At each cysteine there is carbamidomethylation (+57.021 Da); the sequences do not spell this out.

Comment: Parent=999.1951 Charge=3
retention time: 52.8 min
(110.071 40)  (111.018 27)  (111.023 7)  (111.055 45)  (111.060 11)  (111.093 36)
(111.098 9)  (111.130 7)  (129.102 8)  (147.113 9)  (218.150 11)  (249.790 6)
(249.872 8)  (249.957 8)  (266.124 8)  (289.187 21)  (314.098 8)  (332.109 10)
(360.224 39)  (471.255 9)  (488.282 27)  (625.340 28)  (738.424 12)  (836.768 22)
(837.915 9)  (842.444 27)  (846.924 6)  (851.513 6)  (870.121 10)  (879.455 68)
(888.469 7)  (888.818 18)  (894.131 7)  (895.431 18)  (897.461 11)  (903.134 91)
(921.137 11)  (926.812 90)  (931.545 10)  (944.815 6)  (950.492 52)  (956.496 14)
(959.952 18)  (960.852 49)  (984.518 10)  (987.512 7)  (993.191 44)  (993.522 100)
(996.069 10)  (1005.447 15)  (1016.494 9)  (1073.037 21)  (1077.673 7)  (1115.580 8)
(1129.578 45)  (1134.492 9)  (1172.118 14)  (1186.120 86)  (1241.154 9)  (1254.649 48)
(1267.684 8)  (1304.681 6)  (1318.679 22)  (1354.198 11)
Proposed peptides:
#1 DSEITSTRDELLSARDEILLLHQAAAK [99%]
Mods: none | Elemental formula: C127H215N37O46 | Precursor mass error: +0.4 ppm | Intensity explained: 54% | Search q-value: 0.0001 | Taxon: Homo sapiens | Precursor neutral mass: 2994.563 Da
Explained peaks: 147.113 [y(1) +K], 218.150 [y(2) +A], 289.187 [y(3) +A], 360.224 [y(4) +A], 488.282 [y(5) +Q], 625.340 [y(6) +H], 738.424 [y(7) +L], 851.513 [y(8) +L], 1077.673 [y(10) +IL], 931.545 [y(17)++], 996.069 [y(18)++ +E], 960.852 [y(26)+++], 332.109 [b(3) +DSE], 1005.447 [b(9)], 1134.492 [b(10) +E], 837.915 [b(15)++], 895.431 [b(16)++ +D], 959.952 [b(17)++ +E], 1016.494 [b(18)++ +I], 1073.037 [b(19)++ +L], 1129.578 [b(20)++ +L], 1186.120 [b(21)++ +L], 1254.649 [b(22)++ +H], 1318.679 [b(23)++ +Q], 1354.198 [b(24)++ +A], 129.102 [y(1)-H2O], 471.255 [y(5)-NH3], 1267.684 [y(23)-NH3++], 314.098 [b(3)-H2O], 993.191 [precursor-H2O+++], 993.522 [precursor-NH3+++], 266.124 [int(HQ)], 110.071 [immonium H]

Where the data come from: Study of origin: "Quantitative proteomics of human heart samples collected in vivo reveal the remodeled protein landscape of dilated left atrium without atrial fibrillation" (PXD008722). Species sampled: Homo sapiens. Sample conditions: material: right atrium biopsy; clinical group: mitral valve regurgitation; fraction: 8. Protein digestion was performed with trypsin. Mass spectrometer: Q Exactive. Fragmentation method: HCD.